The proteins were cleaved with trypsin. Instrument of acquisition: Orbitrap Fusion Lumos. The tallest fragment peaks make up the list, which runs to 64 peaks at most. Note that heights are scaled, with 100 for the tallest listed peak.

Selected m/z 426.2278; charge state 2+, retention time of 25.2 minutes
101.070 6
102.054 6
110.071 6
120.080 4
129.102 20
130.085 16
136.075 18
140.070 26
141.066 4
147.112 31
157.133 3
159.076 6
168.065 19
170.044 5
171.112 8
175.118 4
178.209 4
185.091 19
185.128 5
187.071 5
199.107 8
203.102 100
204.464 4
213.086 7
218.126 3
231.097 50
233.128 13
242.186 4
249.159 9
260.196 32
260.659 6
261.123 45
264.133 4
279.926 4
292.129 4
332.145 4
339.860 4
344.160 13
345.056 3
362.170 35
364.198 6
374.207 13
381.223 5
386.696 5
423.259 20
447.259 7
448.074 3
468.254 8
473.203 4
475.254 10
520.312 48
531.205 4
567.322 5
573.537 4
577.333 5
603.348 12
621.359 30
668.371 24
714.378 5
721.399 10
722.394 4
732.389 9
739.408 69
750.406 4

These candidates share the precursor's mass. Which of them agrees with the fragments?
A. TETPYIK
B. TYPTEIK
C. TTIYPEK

Answer: A (TETPYIK). Matched b and y fragment ions: 9 for A, 4 for B and 3 for C.

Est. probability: 99%
Fragment assignments:
m/z 102.054: imm(E)
m/z 129.102: y(1)-H2O
m/z 130.085: y(1)-NH3
m/z 136.075: imm(Y)
m/z 147.112: y(1)
m/z 171.112: internal-TP-CO
m/z 199.107: internal-TP
m/z 203.102: a(2)
m/z 213.086: b(2)-H2O
m/z 231.097: b(2)
m/z 233.128: internal-PY-CO
m/z 242.186: y(2)-H2O
m/z 260.196: y(2)
m/z 260.659: y(4) 2+
m/z 261.123: internal-PY
m/z 332.145: b(3)
m/z 344.160: internal-TPY-H2O
m/z 362.170: internal-TPY
m/z 374.207: internal-PYI
m/z 423.259: y(3)
m/z 475.254: internal-TPYI
m/z 520.312: y(4)
m/z 603.348: y(5)-H2O
m/z 621.359: y(5)
m/z 732.389: y(6)-H2O
m/z 750.406: y(6)